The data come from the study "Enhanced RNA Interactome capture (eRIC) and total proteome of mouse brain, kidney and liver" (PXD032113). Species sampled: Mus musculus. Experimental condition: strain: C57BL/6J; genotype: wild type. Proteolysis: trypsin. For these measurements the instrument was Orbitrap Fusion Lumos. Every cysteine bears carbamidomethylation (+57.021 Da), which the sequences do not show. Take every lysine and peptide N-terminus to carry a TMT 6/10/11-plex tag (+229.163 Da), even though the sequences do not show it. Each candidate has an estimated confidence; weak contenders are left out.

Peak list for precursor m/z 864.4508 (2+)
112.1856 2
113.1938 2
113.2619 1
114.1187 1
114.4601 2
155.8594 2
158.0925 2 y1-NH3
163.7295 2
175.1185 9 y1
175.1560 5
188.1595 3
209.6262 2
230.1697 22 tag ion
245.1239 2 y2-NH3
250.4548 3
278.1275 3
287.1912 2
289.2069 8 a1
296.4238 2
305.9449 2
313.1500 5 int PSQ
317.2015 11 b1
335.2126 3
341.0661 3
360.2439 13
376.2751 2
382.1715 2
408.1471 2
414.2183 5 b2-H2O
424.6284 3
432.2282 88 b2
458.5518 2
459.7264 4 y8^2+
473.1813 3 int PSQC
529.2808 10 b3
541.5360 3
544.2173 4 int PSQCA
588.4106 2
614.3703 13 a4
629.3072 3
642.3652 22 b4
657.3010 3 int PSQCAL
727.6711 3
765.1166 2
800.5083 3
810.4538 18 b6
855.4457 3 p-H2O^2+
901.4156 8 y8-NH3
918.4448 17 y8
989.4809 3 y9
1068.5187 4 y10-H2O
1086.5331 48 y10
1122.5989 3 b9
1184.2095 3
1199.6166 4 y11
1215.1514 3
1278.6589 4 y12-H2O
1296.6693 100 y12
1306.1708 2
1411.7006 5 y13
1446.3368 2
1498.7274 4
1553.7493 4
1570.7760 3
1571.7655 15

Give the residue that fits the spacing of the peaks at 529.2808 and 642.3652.
Difference 113.0844, in line with leucine or isoleucine (L/I) (residue mass 113.0841).

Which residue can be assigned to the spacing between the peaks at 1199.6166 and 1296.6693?
The separation is 97.0527, consistent with proline (P) at residue mass 97.0528.

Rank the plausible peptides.
SDPLPAPSQCALSR, probability 0.99

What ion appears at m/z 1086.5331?
m/z 1086.5331 is assigned as y10, that is, the last 10 residues (PAPSQCALSR), charge 1+.

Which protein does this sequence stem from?
Constitutive coactivator of PPAR-gamma-like protein 2 (Fam120c, Q8C3F2), residues 1041 to 1054.

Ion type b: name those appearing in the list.
b1, b2, b3, b4, b6 and b9.

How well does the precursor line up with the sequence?
The calculated m/z is 864.4510, so the error is -0.3 ppm.